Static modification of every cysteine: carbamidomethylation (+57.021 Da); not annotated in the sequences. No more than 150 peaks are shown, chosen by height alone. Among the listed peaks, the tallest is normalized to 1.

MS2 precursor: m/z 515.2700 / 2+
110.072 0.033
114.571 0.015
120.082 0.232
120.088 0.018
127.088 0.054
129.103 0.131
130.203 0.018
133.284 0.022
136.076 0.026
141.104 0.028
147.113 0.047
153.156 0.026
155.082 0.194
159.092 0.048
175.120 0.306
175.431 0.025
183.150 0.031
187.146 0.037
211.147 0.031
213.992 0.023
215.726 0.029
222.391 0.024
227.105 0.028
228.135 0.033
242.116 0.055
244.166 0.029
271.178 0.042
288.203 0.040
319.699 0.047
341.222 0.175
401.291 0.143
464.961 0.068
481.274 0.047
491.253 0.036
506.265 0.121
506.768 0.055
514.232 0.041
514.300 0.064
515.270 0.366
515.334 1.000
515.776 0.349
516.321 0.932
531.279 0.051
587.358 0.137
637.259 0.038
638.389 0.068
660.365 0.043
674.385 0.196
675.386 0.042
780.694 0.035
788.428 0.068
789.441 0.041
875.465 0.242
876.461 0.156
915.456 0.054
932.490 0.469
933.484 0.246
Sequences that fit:
* PGSNSADLLR (fairly high, 90%)
Mods: none
Monoisotopic mass: 1028.5251 Da
Precursor mass error: +0.4 ppm
Share of listed intensity explained: 44%
Source protein: NBAS subunit of NRZ tethering complex (NBAS, A2RRP1)
Position in protein: 1399-1408
Taxon: Homo sapiens
Precursor neutral mass: 1028.525 Da
Order not fixed by the main ion series: A6-D7
Fragment assignments: 175.12 -> y1+, 288.20 -> y2+, 401.29 -> y3+, 587.36 -> y5+, 674.39 -> y6+, 788.43 -> y7+, 875.47 -> y8+, 932.49 -> y9+, 155.08 -> b2+, 242.12 -> b3+, 271.18 -> y2-NH3+, 915.46 -> y9-NH3+, 127.09 -> a2+, 506.27 -> precursor-H2O++, 515.27 -> precursor++, 506.77 -> precursor-H2O++ M+1, 515.78 -> precursor++ M+1, 675.39 -> y6+ M+1, 876.46 -> y8+ M+1

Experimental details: Sample: Homo sapiens. Fragmentation by HCD.